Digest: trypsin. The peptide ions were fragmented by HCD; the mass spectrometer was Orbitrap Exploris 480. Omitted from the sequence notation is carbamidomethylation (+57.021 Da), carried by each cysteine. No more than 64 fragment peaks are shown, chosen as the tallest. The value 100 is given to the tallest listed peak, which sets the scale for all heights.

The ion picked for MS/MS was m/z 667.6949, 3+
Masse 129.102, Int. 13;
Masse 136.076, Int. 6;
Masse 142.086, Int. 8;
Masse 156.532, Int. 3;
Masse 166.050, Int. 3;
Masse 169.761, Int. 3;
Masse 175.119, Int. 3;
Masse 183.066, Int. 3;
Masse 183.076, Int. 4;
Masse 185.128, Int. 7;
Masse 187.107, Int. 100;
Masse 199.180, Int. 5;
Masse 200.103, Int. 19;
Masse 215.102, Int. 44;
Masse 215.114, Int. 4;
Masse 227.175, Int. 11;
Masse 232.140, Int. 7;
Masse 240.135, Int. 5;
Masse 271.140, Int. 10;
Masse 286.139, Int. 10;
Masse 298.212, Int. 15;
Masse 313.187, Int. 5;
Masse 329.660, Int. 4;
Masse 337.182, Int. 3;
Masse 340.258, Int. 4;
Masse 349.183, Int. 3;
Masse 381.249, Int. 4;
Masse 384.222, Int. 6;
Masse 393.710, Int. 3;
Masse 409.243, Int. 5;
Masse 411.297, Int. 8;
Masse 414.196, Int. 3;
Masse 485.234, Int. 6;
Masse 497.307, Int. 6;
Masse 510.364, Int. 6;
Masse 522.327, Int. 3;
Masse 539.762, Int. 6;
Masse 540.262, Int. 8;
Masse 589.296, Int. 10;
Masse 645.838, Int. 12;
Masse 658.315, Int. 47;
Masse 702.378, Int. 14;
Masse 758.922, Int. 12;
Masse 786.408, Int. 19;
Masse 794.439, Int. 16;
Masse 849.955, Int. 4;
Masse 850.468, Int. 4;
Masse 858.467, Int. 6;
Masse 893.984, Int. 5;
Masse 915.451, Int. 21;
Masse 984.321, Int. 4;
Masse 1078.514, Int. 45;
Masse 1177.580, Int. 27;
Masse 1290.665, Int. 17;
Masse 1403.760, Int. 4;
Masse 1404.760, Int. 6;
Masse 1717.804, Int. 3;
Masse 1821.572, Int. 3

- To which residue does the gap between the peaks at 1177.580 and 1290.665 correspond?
  It works out to 113.085, which fits leucine or isoleucine (L/I) (residue mass 113.084).

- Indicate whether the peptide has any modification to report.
  No, none.

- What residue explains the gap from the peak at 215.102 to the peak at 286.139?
  The separation is 71.037, consistent with alanine (A) at residue mass 71.037.

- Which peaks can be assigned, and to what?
  * 136.076 = immonium Y
* 175.119 = y1
* 185.128 = internal AL
* 187.107 = a2
* 199.180 = internal LL-CO
* 200.103 = internal AQ
* 215.102 = b2
* 215.114 = y2-NH3
* 227.175 = internal LL
* 232.140 = y2
* 271.140 = internal AQA
* 286.139 = b3
* 298.212 = internal ALL
* 313.187 = internal QAL
* 329.660 = y6++
* 340.258 = internal LLL
* 384.222 = internal AQAL
* 393.710 = y7++
* 411.297 = internal ALLL
* 414.196 = b4
* 485.234 = b5
* 539.762 = y9++
* 540.262 = y9++ M+1
* 589.296 = y10++
* 645.838 = y11++
* 658.315 = y6
* 702.378 = y12++
* 758.922 = y13++
* 786.408 = y7
* 794.439 = y14++
* 849.955 = y15-NH3++
* 858.467 = y15++
* 893.984 = y16++
* 915.451 = y8
* 1078.514 = y9
* 1177.580 = y10
* 1290.665 = y11
* 1403.760 = y12
* 1404.760 = y12 M+1

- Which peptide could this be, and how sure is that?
  DVAQALLLVYEKPEAEGR
Certainty: high, 99%